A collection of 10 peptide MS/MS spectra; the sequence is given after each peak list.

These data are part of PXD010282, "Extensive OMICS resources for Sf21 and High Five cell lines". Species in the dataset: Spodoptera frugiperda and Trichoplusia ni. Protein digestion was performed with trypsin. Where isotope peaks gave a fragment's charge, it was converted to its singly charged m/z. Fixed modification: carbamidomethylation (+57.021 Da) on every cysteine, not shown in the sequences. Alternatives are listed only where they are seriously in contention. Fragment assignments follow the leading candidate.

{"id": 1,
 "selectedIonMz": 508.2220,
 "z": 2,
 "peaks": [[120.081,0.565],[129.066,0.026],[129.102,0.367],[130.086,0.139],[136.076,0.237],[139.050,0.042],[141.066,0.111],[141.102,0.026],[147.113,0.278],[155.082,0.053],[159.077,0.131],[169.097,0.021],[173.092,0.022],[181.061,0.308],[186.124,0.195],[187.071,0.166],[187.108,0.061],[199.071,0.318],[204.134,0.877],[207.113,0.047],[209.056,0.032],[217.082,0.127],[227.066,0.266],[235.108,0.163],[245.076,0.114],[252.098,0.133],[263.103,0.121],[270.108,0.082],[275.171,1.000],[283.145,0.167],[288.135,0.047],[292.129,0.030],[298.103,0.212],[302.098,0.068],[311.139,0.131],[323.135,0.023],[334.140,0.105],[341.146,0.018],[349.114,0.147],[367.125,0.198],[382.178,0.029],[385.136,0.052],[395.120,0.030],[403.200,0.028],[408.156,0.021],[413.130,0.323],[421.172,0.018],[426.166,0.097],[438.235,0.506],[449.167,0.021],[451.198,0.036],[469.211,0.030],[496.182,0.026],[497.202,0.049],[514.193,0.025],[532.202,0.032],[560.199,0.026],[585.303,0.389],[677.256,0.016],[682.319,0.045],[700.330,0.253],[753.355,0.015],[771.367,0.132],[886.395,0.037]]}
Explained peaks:
y3 275.17
y2 204.13
imm. F 120.08
y4 438.24
y5 585.30
y1-H2O 129.10
b4-H2O 413.13
y1 147.11
b2-H2O 227.07
y6 700.33
imm. Y 136.08
b3-H2O 298.10
y2-H2O 186.12
internal FY-CO 283.15
internal DA 187.07
internal YA 235.11
y1-NH3 130.09
y7 771.37
internal DA-CO 159.08
internal FY 311.14
a2 217.08
internal DF 263.10
b2 245.08
internal ADF 334.14
internal DFY 426.17
internal DAD 302.10
y2-NH3 187.11
internal ADFY 497.20
internal YA-CO 207.11
y6-H2O 682.32
y8 886.40
internal YAG 292.13
internal FYA 382.18
internal AG 129.07
b5-H2O 560.20
internal DADF 449.17
y7-H2O 753.36
Suggested sequence: EDADFYAGK
Certainty: confident
Could also be: -
Modifications: none; Mass error: +0.0 ppm; Matched intensity: 80%; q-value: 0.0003; Taxon: Spodoptera frugiperda

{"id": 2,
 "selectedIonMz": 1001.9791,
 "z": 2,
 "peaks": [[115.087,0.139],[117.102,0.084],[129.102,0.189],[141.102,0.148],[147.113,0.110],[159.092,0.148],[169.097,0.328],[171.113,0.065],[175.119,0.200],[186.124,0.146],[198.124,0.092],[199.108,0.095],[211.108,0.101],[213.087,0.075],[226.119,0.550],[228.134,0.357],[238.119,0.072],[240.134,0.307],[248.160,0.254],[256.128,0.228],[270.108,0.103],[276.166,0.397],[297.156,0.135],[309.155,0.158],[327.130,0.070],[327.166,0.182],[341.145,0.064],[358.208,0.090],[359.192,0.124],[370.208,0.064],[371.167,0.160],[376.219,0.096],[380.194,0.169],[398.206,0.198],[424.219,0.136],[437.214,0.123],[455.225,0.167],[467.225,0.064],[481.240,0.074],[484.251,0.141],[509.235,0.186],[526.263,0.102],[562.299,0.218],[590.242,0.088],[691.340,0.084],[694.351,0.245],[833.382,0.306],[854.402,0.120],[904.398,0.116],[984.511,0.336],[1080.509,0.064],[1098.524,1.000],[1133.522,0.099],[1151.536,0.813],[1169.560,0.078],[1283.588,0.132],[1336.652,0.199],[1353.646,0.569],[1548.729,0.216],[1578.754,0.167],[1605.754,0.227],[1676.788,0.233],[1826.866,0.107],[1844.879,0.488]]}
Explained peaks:
y9 1151.54
internal AGP 226.12
y17 1844.88
a3 228.13
internal AP 169.10
internal APA 240.13
y2 248.16
y15 1676.79
b3 256.13
y14 1605.75
y4 562.30
y13 1548.73
y11 1336.65
b5 398.21
y1-H2O 129.10
internal PAAGPD 509.24
b4 327.17
b5-H2O 380.19
b6 455.23
b4-H2O 309.16
imm. W 159.09
internal AP-CO 141.10
internal GK 186.12
internal PAAG 297.16
y3-NH3 359.19
b6-H2O 437.21
y6 854.40
y1 147.11
y17-H2O 1826.87
internal GPD 270.11
y9-H2O 1133.52
y3 376.22
y3-H2O 358.21
internal PAEYE 590.24
y5 691.34
internal PD 213.09
b3-H2O 238.12
internal GPDG 327.13
a5 370.21
internal AGPD 341.15
Suggested sequence: SAPAAGPDGKPAEYEWQTK
Certainty: confident
Could also be: -
Modifications: none; Mass error: +0.2 ppm; Matched intensity: 61%; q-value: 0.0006

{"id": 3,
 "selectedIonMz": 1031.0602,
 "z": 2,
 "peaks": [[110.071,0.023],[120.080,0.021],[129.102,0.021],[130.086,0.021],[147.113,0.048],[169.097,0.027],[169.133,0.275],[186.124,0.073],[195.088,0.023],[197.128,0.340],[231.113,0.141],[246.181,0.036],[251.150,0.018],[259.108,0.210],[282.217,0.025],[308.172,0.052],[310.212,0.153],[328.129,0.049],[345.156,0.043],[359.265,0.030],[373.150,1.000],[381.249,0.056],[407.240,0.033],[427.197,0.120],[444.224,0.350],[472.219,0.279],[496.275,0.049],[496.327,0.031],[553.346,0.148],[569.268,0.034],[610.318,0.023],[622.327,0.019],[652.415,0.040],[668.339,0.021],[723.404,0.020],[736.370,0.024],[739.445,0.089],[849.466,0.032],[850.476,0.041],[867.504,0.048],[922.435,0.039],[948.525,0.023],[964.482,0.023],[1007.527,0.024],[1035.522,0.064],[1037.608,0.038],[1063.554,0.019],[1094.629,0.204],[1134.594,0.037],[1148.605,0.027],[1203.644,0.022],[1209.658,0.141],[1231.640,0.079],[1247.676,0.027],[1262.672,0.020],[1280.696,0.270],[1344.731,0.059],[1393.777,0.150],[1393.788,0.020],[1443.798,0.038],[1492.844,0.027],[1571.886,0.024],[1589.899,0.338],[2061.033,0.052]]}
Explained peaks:
b3 373.15
a4 444.22
internal VP 197.13
y16 1589.90
b4 472.22
internal VP-CO 169.13
y13 1280.70
b2 259.11
y11 1094.63
internal PVI 310.21
y14 1393.78
y5 553.35
a2 231.11
y12 1209.66
y7 739.45
internal PVIA 381.25
internal GHI 308.17
internal PVIAD 496.28
y8 867.50
y1 147.11
a3 345.16
y8-NH3 850.48
y6 652.42
y10 1037.61
y2 246.18
b5 569.27
internal VGHI 407.24
y4 496.33
y3 359.27
y15 1492.84
y16-H2O 1571.89
imm. H 110.07
internal GH 195.09
imm. F 120.08
y1-H2O 129.10
y1-NH3 130.09
b6 668.34
internal HI 251.15
Suggested sequence: [-17.0265]-QFNVPVIADGGIQSVGHIVK
Certainty: confident
Could also be: -
Modifications: cyclisation to pyroglutamate on the N-terminus; Mass error: +0.2 ppm; Matched intensity: 83%; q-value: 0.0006

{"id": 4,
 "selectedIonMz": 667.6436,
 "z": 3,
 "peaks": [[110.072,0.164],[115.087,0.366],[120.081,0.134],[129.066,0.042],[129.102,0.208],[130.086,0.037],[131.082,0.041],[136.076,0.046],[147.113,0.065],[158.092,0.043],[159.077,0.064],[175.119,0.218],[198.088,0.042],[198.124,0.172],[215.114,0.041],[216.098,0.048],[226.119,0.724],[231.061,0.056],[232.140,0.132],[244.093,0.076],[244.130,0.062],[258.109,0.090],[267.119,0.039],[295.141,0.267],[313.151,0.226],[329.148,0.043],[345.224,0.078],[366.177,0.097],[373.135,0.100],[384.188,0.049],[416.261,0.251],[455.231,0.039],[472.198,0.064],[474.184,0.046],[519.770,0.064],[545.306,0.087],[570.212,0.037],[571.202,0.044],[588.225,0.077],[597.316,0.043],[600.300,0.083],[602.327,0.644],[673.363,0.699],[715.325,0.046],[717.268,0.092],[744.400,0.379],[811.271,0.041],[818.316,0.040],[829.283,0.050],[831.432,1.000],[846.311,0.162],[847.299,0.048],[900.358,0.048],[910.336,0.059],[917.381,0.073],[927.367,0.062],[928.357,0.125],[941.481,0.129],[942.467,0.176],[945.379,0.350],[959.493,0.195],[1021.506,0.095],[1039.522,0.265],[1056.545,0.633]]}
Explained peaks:
y9 831.43
internal PQ 226.12
y7 673.36
y6 602.33
y11 1056.55
y8 744.40
b8 945.38
internal PQS-H2O 295.14
y11-NH3 1039.52
y4 416.26
internal PQS 313.15
y1 175.12
y10 959.49
y10-NH3 942.47
internal PQ-CO 198.12
b7 846.31
y2 232.14
y10-H2O 941.48
b8-NH3 928.36
internal NEE 373.14
b6 717.27
internal AGE 258.11
y5 545.31
y3 345.22
b5 588.23
internal NE 244.09
a8 917.38
y11-H2O++ 519.77
internal SA 159.08
internal DK 244.13
b8-H2O 927.37
b2 231.06
b7-NH3 829.28
internal PQSA 384.19
internal QS 216.10
b4 474.18
b5-NH3 571.20
y1-NH3 158.09
internal AAGE 329.15
internal QS-H2O 198.09
internal AG 129.07
internal SA-CO 131.08
y2-NH3 215.11
a7 818.32
b5-H2O 570.21
Suggested sequence: DDDKNEEVPQSAAGEAIGR
Certainty: confident
Could also be: -
Modifications: none; Mass error: +0.3 ppm; Matched intensity: 83%; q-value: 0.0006; Taxon: Spodoptera frugiperda

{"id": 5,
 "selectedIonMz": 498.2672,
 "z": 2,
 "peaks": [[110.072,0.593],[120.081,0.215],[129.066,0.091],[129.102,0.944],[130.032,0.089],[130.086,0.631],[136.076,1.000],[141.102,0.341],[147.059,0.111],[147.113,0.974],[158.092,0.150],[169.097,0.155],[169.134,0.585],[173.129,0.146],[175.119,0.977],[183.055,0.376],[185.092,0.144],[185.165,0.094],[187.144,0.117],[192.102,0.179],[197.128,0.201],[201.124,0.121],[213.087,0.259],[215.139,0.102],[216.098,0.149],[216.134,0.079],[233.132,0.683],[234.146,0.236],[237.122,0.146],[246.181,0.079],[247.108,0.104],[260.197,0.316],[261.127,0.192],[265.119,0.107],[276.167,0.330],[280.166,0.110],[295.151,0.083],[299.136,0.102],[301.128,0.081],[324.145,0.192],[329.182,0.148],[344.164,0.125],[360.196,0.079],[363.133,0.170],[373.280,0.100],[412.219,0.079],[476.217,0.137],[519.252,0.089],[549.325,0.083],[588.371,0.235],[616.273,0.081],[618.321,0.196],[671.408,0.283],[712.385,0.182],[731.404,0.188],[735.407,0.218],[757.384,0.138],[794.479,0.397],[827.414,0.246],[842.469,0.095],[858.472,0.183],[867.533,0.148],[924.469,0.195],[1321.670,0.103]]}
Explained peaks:
y1 147.11
y1-H2O 129.10
a2 233.13
y1-NH3 130.09
y2 260.20
y6-CH4SO 671.41
y5 588.37
y6 735.41
b2-CH4SO 197.13
b2 261.13
internal M[+15.9949]SQ 363.13
internal SQI 329.18
internal LM[+15.9949]SQ 476.22
b3-CH4SO 344.16
y3 373.28
Suggested sequence: M[+15.9949]LM[+15.9949]SQIIK
Certainty: confident
Could also be: -
Modifications: oxidation on M1 and oxidation on M3; Mass error: +0.7 ppm; Matched intensity: 35%; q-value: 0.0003

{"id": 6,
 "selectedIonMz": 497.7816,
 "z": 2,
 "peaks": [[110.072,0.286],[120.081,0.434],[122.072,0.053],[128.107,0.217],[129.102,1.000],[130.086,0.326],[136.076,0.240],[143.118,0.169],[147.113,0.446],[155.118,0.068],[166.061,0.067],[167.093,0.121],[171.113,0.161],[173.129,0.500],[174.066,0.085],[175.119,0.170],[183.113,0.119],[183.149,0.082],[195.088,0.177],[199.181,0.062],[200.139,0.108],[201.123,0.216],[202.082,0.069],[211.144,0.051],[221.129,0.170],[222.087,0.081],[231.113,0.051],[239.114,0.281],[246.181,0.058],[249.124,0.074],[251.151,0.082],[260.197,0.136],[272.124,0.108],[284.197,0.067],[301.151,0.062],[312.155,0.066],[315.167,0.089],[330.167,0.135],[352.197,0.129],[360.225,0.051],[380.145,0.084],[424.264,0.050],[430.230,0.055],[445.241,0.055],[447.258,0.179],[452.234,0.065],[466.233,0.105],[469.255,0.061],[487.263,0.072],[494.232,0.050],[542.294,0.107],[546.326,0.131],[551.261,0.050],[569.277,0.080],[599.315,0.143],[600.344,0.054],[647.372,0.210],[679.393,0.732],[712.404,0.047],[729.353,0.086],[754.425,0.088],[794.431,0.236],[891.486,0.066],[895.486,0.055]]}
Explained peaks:
y1-H2O 129.10
a2 173.13
y1 147.11
imm. F 120.08
y1-NH3 130.09
y7 794.43
b2 201.12
y6 647.37
y4 447.26
y5 546.33
b2-H2O 183.11
internal VSN 301.15
y2 246.18
y4-NH3 430.23
y8 895.49
y3 360.23
Suggested sequence: VTFTVSNVK
Certainty: confident
Could also be: -
Modifications: none; Mass error: -0.9 ppm; Matched intensity: 42%; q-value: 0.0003

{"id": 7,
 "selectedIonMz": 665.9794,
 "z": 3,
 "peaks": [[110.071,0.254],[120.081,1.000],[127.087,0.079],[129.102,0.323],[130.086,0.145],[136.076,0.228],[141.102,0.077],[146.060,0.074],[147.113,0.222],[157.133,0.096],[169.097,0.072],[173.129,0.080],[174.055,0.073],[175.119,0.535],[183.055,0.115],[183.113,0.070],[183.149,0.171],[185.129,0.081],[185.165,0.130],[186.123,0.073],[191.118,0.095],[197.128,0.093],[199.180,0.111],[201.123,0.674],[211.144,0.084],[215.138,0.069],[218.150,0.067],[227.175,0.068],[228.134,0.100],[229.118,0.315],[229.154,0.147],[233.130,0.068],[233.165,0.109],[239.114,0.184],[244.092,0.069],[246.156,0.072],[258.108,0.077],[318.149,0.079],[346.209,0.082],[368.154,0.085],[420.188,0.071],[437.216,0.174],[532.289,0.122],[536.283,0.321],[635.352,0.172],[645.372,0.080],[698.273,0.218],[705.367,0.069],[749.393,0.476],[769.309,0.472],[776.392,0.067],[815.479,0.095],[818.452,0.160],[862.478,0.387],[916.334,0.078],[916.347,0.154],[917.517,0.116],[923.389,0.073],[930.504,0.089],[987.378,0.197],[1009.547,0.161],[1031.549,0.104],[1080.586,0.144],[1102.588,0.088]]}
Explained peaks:
imm. F 120.08
y1 175.12
y6 749.39
b7 769.31
y7 862.48
y4 536.28
imm. H 110.07
b6 698.27
b9 987.38
b2 239.11
y3 437.22
y5 635.35
y8 1009.55
b8 916.35
y9 1080.59
internal LN 228.13
b3 368.15
b9-CH4SO 923.39
y3-NH3 420.19
internal QD 244.09
Suggested sequence: THESQDAM[+15.9949]AFLNVVFDR
Certainty: confident
Could also be: -
Modifications: oxidation on M8; Mass error: +0.4 ppm; Matched intensity: 49%; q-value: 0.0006

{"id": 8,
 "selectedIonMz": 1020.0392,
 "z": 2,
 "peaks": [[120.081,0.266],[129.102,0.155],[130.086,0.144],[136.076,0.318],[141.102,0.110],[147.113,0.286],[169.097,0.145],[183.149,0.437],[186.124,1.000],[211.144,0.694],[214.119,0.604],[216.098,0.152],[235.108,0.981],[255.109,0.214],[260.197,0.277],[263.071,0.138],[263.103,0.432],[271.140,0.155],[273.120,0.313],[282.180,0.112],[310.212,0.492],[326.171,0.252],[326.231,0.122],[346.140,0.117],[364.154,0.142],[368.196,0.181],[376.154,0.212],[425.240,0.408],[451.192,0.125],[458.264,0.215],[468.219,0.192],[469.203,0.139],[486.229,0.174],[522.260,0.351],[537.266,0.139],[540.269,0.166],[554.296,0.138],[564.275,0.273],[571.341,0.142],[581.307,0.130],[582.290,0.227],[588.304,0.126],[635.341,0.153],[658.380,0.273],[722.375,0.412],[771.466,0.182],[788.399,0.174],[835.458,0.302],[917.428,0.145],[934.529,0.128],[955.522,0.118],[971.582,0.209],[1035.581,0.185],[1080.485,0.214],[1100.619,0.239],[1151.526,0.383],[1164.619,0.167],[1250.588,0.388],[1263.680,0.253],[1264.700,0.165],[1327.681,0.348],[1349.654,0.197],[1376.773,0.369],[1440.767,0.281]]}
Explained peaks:
a2 186.12
b2 214.12
y6 722.38
y12-CH4SO 1376.77
y4 522.26
y11 1327.68
imm. Y 136.08
internal GNT 273.12
y7 835.46
y1 147.11
y12 1440.77
y2 260.20
y6-CH4SO 658.38
y11-CH4SO 1263.68
y10-CH4SO 1100.62
b6-NH3 582.29
y4-CH4SO 458.26
internal GNT-H2O 255.11
internal IM[+15.9949]D 376.15
y9-CH4SO 971.58
b5-H2O 468.22
y9 1035.58
y7-CH4SO 771.47
b5 486.23
y10 1164.62
b3 271.14
y1-H2O 129.10
y5 635.34
y1-NH3 130.09
y5-CH4SO 571.34
b5-NH3 469.20
b6-H2O 581.31
y8 934.53
Suggested sequence: NVGNTILYETVLSIM[+15.9949]DIK
Certainty: confident
Could also be: -
Modifications: oxidation on M15; Mass error: -0.9 ppm; Matched intensity: 52%; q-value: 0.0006

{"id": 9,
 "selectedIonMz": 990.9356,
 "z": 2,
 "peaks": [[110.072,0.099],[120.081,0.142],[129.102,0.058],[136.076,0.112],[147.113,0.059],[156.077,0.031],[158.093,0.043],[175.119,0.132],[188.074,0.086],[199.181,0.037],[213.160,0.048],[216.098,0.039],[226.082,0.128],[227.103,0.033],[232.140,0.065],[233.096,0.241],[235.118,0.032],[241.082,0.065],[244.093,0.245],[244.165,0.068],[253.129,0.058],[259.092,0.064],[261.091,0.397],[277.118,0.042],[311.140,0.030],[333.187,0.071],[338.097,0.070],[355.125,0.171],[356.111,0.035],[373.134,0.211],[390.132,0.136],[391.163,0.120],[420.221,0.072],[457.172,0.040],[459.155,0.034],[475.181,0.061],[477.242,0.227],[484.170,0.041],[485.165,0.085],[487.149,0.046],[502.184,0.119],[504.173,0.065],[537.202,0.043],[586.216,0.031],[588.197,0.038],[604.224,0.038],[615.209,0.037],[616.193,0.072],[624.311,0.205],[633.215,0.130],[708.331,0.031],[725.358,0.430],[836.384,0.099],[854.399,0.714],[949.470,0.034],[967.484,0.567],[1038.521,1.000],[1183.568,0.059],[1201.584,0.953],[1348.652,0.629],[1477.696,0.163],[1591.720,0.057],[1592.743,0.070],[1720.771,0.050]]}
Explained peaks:
y10 1038.52
y11 1201.58
y8 854.40
y12 1348.65
y9 967.48
y7 725.36
b2 261.09
internal EN 244.09
a2 233.10
y5 477.24
internal EEN 373.13
y6 624.31
internal EEN-H2O 355.13
y13 1477.70
imm. F 120.08
b3 390.13
y1 175.12
b5 633.22
internal EN-H2O 226.08
internal NEF 391.16
imm. Y 136.08
y8-H2O 836.38
y4 420.22
b5-NH3 616.19
y3 333.19
b4 504.17
y2 232.14
internal EE-H2O 241.08
internal EE 259.09
y11-H2O 1183.57
y15 1720.77
b4-NH3 487.15
y1-NH3 158.09
internal EF 277.12
internal EN-CO 216.10
b5-H2O 615.21
y9-H2O 949.47
y7-NH3 708.33
internal FY 311.14
Suggested sequence: MEENEFYAIETFGSTGR
Certainty: confident
Could also be: -
Modifications: none; Mass error: -0.2 ppm; Matched intensity: 85%; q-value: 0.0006

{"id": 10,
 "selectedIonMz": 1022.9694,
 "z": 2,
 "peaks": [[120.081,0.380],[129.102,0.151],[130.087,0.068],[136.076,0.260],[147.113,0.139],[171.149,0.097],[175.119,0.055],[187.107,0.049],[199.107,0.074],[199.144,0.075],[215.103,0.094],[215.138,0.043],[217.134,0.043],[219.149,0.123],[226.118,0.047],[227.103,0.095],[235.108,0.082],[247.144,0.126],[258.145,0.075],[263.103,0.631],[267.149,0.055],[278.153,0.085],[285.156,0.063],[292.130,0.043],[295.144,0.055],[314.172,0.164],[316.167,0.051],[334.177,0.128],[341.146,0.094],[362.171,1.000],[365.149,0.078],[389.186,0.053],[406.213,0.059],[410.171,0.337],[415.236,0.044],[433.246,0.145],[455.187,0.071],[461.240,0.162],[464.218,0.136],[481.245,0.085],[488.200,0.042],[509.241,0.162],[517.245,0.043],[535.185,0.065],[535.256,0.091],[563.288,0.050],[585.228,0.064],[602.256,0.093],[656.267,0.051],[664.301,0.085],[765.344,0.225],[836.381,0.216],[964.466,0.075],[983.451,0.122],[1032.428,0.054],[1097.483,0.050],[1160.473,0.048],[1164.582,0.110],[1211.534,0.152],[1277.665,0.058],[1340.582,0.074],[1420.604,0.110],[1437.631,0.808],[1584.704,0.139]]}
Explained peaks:
b3 362.17
y12 1437.63
b2 263.10
imm. F 120.08
y6 765.34
y7 836.38
internal DVV 314.17
b4 461.24
y10 1211.53
y1-H2O 129.10
a4 433.25
y13 1584.70
y1 147.11
a3 334.18
internal VF 247.14
internal VF-CO 219.15
y8 983.45
y12-NH3 1420.60
internal VV-CO 171.15
internal PE 227.10
internal PEN 341.15
internal DV 215.10
internal PENNF 602.26
y4 535.26
y2 278.15
y5 664.30
a2 235.11
internal VV 199.14
internal PE-CO 199.11
y11 1340.58
internal PENN 455.19
y1-NH3 130.09
y3 406.21
y3-NH3 389.19
y9 1097.48
internal DV-CO 187.11
y4-H2O 517.25
internal TEEQ 488.20
Suggested sequence: FDVVFPENNFATEEQMK
Certainty: confident
Could also be: -
Modifications: none; Mass error: -0.3 ppm; Matched intensity: 74%; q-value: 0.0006; Taxon: Spodoptera frugiperda